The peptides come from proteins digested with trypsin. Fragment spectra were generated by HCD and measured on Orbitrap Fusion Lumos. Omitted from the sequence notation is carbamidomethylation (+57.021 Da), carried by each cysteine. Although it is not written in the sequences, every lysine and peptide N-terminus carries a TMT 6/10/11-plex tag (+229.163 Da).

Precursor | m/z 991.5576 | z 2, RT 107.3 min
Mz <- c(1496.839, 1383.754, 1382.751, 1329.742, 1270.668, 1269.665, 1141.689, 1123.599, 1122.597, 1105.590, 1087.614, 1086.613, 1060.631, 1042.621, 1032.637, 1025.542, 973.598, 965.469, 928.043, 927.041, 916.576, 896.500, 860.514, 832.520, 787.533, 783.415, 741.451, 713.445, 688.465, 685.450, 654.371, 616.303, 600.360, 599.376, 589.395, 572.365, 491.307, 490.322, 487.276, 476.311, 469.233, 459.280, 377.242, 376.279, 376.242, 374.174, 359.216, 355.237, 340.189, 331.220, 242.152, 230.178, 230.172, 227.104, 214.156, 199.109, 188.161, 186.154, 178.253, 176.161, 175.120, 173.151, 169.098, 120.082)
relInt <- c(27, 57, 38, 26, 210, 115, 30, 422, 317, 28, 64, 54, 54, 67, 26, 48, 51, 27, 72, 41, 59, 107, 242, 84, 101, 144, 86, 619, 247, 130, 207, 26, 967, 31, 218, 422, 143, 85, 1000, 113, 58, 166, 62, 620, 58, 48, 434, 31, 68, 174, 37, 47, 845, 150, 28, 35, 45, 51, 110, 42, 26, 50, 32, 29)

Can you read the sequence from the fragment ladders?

For the precursor at m/z 991.5576 in charge state 2+, the neutral mass is 1981.101 Da.

Reading from the C-terminal end, the y series starts at water plus a proton (19.018):
y1 376.279: +357.261 = K(+229.16)
y2 491.307: +115.028 = D
y3 654.371: +163.064 = Y
y4 783.415: +129.044 = E
y5 896.500: +113.085 = L/I
y6 1025.542: +129.042 = E
y7 1122.597: +97.055 = P
y8 1269.665: +147.068 = F
y9 1382.751: +113.086 = L/I
From the last y ion to the intact peptide (MH+): 599.36 = a gap of unknown composition

b series | from N-terminus | start H+ (1.007):
b1 359.216: +358.209 = E with the terminal +229.16
b2 487.276: +128.060 = Q
b3 600.360: +113.084 = L/I
b4 713.445: +113.085 = L/I
b5 860.514: +147.069 = F
b7 1086.613: +226.099 = possibly E + P (order not shown)

This spectrum was matched to EQLIFPEIEYDK, which has a computed mass of 1981.081 Da. Note that the steps do not separate L from I.

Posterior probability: 0.99
Interpreted peaks: 120.082 [imm F]; 199.109 [int PE-CO]; 214.156 [int QL-CO]; 227.104 [int PE]; 230.172 [intact tag]; 242.152 [int QL]; 331.220 [a1+]; 340.189 [int PEI]; 355.237 [int QLI]; 359.216 [b1+]; 374.174 [int FPE]; 376.279 [y1+]; 459.280 [a2+]; 469.233 [int PEIE]; 487.276 [b2+]; 491.307 [y2+]; 572.365 [a3+]; 600.360 [b3+]; 654.371 [y3+]; 685.450 [a4+]; 713.445 [b4+]; 783.415 [y4+]; 832.520 [a5+]; 860.514 [b5+]; 896.500 [y5+]; 1025.542 [y6+]; 1086.613 [b7+]; 1087.614 [b7+ 13C]; 1122.597 [y7+]; 1123.599 [y7+ 13C]; 1269.665 [y8+]; 1382.751 [y9+]; 1383.754 [y9+ 13C]